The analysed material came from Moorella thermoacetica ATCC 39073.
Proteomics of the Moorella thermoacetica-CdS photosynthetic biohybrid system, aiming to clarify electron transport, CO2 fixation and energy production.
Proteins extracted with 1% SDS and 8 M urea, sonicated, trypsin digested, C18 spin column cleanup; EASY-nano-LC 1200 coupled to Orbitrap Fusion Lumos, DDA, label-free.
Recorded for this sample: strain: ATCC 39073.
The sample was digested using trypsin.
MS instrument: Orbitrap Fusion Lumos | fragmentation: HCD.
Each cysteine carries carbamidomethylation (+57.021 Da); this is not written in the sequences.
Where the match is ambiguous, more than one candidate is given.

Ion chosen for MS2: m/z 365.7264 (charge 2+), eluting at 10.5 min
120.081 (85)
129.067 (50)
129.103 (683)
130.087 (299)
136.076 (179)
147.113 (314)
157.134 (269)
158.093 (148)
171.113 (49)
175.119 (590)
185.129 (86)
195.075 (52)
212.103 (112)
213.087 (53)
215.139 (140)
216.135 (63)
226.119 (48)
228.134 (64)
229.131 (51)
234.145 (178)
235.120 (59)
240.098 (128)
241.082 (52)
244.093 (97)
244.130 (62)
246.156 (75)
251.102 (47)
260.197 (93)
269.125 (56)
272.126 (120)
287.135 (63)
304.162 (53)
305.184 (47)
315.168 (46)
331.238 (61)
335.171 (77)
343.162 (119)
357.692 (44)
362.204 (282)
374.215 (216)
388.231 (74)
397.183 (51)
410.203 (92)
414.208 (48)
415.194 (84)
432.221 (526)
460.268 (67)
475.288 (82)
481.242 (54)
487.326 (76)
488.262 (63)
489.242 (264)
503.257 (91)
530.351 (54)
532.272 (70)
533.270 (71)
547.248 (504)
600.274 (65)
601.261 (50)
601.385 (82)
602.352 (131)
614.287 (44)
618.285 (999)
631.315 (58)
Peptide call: KN[+0.9840]GVALK - 0.80
Fragment assignments:
120.081 (85) [?]
129.067 (50) [?]
129.103 (683) [y1-H2O]
130.087 (299) [y1-NH3]
136.076 (179) [?]
147.113 (314) [y1]
157.134 (269) [?]
158.093 (148) [?]
171.113 (49) [?]
175.119 (590) [?]
185.129 (86) [?]
195.075 (52) [?]
212.103 (112) [?]
213.087 (53) [?]
215.139 (140) [?]
216.135 (63) [a2]
226.119 (48) [b2-H2O]
228.134 (64) [?]
229.131 (51) [?]
234.145 (178) [?]
235.120 (59) [?]
240.098 (128) [?]
241.082 (52) [?]
244.093 (97) [?]
244.130 (62) [b2]
246.156 (75) [?]
251.102 (47) [?]
260.197 (93) [y2]
269.125 (56) [?]
272.126 (120) [?]
287.135 (63) [?]
304.162 (53) [?]
305.184 (47) [?]
315.168 (46) [?]
331.238 (61) [y3]
335.171 (77) [?]
343.162 (119) [?]
357.692 (44) [?]
362.204 (282) [?]
374.215 (216) [?]
388.231 (74) [?]
397.183 (51) [?]
410.203 (92) [?]
414.208 (48) [?]
415.194 (84) [?]
432.221 (526) [?]
460.268 (67) [?]
475.288 (82) [?]
481.242 (54) [?]
487.326 (76) [y5]
488.262 (63) [?]
489.242 (264) [?]
503.257 (91) [?]
530.351 (54) [?]
532.272 (70) [?]
533.270 (71) [?]
547.248 (504) [?]
600.274 (65) [?]
601.261 (50) [?]
601.385 (82) [?]
602.352 (131) [y6]
614.287 (44) [?]
618.285 (999) [?]
631.315 (58) [?]